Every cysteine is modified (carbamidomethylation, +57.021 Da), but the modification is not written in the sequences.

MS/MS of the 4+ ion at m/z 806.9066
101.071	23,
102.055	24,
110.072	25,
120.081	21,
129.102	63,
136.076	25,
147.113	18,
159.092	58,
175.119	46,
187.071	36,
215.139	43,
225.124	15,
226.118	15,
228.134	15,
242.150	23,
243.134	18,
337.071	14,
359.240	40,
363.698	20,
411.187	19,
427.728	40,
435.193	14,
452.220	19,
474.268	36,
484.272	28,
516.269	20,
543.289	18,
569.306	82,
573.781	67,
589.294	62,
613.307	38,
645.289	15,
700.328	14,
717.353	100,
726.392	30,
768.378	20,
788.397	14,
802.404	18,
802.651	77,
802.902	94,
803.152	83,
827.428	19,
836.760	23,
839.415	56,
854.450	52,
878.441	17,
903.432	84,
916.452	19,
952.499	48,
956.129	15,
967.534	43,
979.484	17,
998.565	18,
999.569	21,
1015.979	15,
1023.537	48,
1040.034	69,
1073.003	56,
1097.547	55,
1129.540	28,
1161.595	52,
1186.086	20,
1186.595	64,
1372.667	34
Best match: ARQEQLQLINNQLREEDDKWQDDLAR (very strong, 99%)
Mods: none
Formula: C135H218N44O48
Protein: LIM and calponin homology domains-containing protein 1 (LIMCH1, Q9UPQ0)
Position in protein: 345-370
Protein's organism: Homo sapiens
Precursor neutral mass: 3223.597 Da
Residues whose order the peaks leave open: A1-Q5, N11-D17, L24-A25
Marked peaks:
717.353 → y6
802.902 → prec-17^4+ iso1
903.432 → y7
803.152 → prec-17^4+ iso2
802.651 → prec-17^4+
1040.034 → b17^2+
573.781 → y9^2+
589.294 → y5
159.092 → imm W
1073.003 → y17^2+
1097.547 → b18^2+
854.450 → b7
1161.595 → b19^2+
175.119 → y1
967.534 → b8
359.240 → y3
427.728 → b7^2+
613.307 → b5
474.268 → y4
726.392 → b6
1129.540 → y18^2+
484.272 → b8^2+
102.055 → imm E
836.760 → b20^3+
242.150 → int(QL)
101.071 → imm Q
516.269 → y8^2+
363.698 → b6^2+
1186.086 → y19^2+
452.220 → y7^2+
802.404 → prec-18^4+
228.134 → int(IN)
956.129 → b23^3+
1015.979 → y16^2+
700.328 → y6-17

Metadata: Sample origin: Homo sapiens. Digestion: trypsin. Fragmented using HCD.